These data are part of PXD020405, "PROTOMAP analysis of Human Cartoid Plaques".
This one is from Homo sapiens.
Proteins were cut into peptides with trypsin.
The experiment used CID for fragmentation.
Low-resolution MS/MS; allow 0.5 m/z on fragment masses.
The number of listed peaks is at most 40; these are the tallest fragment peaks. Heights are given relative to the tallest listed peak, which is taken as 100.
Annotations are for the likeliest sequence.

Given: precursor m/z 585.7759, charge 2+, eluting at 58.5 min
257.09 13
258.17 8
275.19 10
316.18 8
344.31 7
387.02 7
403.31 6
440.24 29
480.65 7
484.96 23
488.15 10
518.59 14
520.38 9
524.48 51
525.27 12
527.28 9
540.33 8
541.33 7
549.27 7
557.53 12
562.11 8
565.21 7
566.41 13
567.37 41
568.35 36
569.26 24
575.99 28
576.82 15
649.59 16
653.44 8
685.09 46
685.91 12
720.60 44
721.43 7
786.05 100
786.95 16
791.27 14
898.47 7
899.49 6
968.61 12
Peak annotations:
- y_2+, 275.19
- y_5+, 653.44
- y_8+, 968.61
- y_8++, 484.96
- y_9++, 520.38
- b_4+, 403.31
- y_3-H2O+, 344.31
- b_7-H2O+, 791.27
- y_2-H2O+ or b_3-NH3+, 257.09
Interpretation: MAAEDKYSQK
Match confidence: secure
Modified residues: none
Formula: C49H79N13O18S
Calculated mass: 1169.5387 Da
Specificity: one end was not made by the enzyme
Residues whose order the peaks leave open: A3-E4, K6-S8, Q9-K10